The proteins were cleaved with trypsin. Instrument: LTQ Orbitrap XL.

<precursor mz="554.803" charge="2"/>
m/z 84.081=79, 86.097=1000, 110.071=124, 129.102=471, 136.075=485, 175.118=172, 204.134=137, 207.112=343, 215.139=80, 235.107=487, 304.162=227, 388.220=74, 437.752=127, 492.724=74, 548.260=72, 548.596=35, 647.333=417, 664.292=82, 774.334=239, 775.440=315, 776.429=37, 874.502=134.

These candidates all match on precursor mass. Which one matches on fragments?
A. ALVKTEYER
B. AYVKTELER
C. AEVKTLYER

AYVKTELER, candidate B. Matches (b and y ions) = 2 for A, 8 for B and 2 for C.

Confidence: high, 99%
Assigned peaks: 84.081 K-NH3 immonium, 86.097 L/I immonium, 136.075 Y immonium, 175.118 y1, 207.112 a2, 235.107 b2, 304.162 y2, 388.220 y6 2+, 437.752 y7 2+, 647.333 y5, 775.440 y6, 874.502 y7